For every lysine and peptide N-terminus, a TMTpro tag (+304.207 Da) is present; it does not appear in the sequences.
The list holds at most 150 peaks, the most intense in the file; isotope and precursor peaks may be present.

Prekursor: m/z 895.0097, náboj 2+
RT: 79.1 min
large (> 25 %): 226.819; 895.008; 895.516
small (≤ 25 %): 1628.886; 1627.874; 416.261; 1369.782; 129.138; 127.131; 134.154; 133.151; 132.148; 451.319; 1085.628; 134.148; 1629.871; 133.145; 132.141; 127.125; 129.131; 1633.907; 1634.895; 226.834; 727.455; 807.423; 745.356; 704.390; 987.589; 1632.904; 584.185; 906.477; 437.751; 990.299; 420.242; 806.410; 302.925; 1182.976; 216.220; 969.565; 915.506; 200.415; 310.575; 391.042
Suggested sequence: DGQVGLLVATDLAGR
Probability correct: 0.90
Modifications: only the fixed ones | Calculated monoisotopic mass: 1788.0066 Da | Explained intensity: 51% | Cleavages seen: 4 of 14 | Species: Bdellovibrio bacteriovorus | Observed mass: 1788.005 Da
Matched peaks: reporter ion = 127.125, reporter ion = 127.131, reporter ion = 129.131, reporter ion = 129.138, reporter ion = 132.141, reporter ion = 132.148, reporter ion = 133.145, reporter ion = 133.151, reporter ion = 134.148, reporter ion = 134.154, y4 = 416.261, b1 = 420.242, b4 = 704.390, precursor(2+) = 895.008, precursor(2+) iso1 = 895.516, b7-H2O = 969.565, b7 = 987.589, y11 = 1085.628, y14 = 1369.782

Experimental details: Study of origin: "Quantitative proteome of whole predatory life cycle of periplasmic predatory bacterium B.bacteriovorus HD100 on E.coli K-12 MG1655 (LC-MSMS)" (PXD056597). Material from Bdellovibrio bacteriovorus HD100 was analysed. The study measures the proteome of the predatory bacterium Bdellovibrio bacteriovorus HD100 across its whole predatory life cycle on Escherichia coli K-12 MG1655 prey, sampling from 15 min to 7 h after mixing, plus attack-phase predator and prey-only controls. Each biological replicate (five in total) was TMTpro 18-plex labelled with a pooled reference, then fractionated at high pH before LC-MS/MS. Sample details: strain: HD100 and K-12 MG1655; material: cell pellet; genotype: wild type; medium: Ca/HEPES buffer. The enzyme used for digestion was trypsin. Measurements were performed with Orbitrap Fusion Lumos as the instrument.